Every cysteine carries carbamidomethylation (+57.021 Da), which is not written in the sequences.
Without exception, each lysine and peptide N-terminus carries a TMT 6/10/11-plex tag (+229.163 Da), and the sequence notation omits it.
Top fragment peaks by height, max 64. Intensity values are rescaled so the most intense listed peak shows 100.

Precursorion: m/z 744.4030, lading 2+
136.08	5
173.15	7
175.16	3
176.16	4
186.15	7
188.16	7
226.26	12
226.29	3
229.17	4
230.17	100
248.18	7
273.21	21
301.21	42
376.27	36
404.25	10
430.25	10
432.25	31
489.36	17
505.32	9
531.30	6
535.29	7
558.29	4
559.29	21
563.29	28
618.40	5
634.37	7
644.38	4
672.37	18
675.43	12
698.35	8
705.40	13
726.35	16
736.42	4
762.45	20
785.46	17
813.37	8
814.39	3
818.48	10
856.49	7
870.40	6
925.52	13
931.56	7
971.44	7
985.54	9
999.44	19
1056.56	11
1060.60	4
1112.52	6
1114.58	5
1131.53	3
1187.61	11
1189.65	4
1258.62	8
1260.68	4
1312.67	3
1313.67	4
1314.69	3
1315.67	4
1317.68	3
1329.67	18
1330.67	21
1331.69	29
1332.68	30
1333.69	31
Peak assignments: {"376.27": "y1", "489.36": "y2", "618.40": "y3", "675.43": "y4", "762.45": "y5", "925.52": "y6", "1056.56": "y7", "1187.61": "y8", "301.21": "b1", "432.25": "b2", "563.29": "b3", "726.35": "b4", "870.40": "b6", "999.44": "b7", "1112.52": "b8", "273.21": "a1", "404.25": "a2", "535.29": "a3", "698.35": "a4", "136.08": "immonium Y", "230.17": "intact tag"}
Proposed sequence: AMMYSGELK
Assignment confidence: firm, 99%
Formula: C60[13C]8H112N12[15N]2O18S2
Calculated mass: 1486.7930 Da
Error: -1.0 ppm
Intensity explained: 52%
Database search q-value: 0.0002
Measured neutral mass: 1486.791 Da
Order taken from the database: none

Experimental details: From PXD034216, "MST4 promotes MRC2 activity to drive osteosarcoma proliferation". Material from Homo sapiens was analysed. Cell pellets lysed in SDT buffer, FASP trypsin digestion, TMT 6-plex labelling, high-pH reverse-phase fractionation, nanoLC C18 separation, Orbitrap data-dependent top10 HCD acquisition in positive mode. Conditions of this sample: strain: SaOS-2; material: osteosarcoma cells; tmt mix: MST4 overexpression and empty vector control, three replicates each. The sample was digested using trypsin. Which instrument and fragmentation? Orbitrap Fusion and HCD.